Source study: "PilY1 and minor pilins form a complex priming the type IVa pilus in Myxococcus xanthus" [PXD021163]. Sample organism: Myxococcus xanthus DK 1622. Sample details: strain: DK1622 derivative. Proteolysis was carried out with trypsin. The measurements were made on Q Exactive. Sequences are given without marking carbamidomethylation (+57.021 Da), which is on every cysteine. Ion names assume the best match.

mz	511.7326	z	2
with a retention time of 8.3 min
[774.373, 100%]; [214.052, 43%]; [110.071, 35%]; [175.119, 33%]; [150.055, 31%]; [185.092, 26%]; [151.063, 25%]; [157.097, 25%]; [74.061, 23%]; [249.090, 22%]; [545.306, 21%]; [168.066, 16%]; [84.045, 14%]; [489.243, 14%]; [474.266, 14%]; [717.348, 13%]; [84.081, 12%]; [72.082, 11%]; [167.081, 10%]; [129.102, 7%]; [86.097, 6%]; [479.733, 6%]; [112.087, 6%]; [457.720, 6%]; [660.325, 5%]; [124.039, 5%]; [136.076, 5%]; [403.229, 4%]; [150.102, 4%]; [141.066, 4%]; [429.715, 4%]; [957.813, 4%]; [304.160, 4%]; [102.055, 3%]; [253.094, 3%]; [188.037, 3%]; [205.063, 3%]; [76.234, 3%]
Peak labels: 175.119 = y1+ | 304.160 = y2+ | 403.229 = y3+ | 474.266 = y4+ | 545.306 = y5+ | 660.325 = y6+ | 717.348 = y7+ | 774.373 = y8+ | 249.090 = b2+ | 185.092 = b2-CH4SO+ | 74.061 = a1+ | 479.733 = precursor-CH4SO++ | 205.063 = M(ox)G internal | 72.082 = imm(V) | 84.045 = imm(E-H2O) | 102.055 = imm(E) | 112.087 = imm(R-NH3)
Candidates, best first:
#1 TM(ox)GGDAAVER 99%
Elemental formula: C39H67N13O17S; Precursor mass error: +0.8 ppm; Cleavages seen: 8 of 9; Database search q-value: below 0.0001; Protein match: TIGR02265 family protein (MXAN_7352, Q1CVW3); Observed mass: 1021.451 Da